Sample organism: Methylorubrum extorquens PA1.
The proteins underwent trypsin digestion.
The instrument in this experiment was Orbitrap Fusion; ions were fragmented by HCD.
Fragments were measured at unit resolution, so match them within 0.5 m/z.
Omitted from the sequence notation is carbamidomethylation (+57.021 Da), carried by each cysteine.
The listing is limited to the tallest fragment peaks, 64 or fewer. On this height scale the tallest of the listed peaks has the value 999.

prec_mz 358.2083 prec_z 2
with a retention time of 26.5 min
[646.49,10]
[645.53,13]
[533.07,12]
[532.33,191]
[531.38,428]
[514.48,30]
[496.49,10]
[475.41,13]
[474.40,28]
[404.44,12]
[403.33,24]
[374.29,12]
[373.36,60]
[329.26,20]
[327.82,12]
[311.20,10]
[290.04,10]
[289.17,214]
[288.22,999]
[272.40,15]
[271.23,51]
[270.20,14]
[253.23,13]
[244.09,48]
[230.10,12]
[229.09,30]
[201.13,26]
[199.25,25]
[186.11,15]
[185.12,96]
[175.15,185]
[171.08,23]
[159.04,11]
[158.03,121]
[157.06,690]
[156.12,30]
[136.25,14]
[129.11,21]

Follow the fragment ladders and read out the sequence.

The 2+ precursor ion, m/z 358.2083, has neutral mass 714.402 Da.

Start at 19.018 (water plus a proton) and follow the y series from the C-terminus:
y1 175.15: +156.13 = R
y2 288.22: +113.07 = L/I
y3 403.33: +115.11 = D
y4 474.40: +71.07 = A
y5 531.38: +56.98 = G
Between the last y ion and the whole peptide (MH+): 184.03 = maybe A + L/I, or P + S; order not shown

Combined: [184.03 Da]GADLR. These steps give only the mass of each gap. Each L may be isoleucine.

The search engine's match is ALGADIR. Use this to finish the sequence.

The gap of 184.03 is AL, calculated 184.121.
The whole peptide comes to 714.402 Da, against 714.402 measured.

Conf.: almost certain
Assigned peaks:
175.15 y1
288.22 y2
403.33 y3
474.40 y4
531.38 y5
185.12 b2
271.23 y2-NH3
157.06 a2 or y1-H2O
532.33 y5 M+1